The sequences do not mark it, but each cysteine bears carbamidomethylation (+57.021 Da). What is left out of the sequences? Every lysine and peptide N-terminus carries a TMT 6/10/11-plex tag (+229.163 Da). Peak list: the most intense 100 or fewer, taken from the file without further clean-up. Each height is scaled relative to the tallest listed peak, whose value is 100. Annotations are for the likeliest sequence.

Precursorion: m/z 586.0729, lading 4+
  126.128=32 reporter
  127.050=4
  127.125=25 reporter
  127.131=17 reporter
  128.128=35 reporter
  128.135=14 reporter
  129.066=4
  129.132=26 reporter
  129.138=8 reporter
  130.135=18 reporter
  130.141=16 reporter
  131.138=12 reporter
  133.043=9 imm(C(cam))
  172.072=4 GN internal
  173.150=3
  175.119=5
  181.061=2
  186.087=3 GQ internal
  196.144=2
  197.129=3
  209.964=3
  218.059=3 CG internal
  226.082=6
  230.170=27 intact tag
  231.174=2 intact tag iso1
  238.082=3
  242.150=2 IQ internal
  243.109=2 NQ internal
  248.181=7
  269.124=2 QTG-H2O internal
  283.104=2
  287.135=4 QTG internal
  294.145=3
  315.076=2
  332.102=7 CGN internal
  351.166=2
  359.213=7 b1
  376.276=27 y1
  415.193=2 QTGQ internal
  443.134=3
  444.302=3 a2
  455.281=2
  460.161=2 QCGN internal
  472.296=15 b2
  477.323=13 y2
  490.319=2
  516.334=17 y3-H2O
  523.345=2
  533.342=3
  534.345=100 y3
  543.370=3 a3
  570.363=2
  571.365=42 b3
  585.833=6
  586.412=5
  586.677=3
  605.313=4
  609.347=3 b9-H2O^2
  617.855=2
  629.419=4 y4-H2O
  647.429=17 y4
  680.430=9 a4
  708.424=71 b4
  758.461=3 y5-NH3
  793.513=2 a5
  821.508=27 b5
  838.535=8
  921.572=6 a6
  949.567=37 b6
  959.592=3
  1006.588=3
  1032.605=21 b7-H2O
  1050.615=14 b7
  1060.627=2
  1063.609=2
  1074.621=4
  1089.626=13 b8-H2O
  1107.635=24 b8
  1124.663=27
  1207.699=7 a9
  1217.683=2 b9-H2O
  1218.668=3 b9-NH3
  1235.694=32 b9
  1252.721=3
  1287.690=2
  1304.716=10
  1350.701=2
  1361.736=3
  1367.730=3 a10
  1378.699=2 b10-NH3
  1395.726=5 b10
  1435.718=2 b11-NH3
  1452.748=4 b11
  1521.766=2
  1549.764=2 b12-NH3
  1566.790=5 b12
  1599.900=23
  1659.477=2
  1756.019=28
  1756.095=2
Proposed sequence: EIVHIQTGQCGNQIGTK [50%]; or EIVHLQTGQCGNQIGTK [50%]
Measured neutral mass: 2340.262 Da

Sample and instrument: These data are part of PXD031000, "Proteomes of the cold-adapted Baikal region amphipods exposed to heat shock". Sample conditions: organism: Eulimnogammarus verrucosus; material: whole body; mixed conditions: heat shock (24.6 °C, 24 h), control 6 °C before and after exposition, pooled reference. Digest: trypsin. These spectra were measured on Q Exactive. Where isotope peaks gave a fragment's charge, it was converted to its singly charged m/z.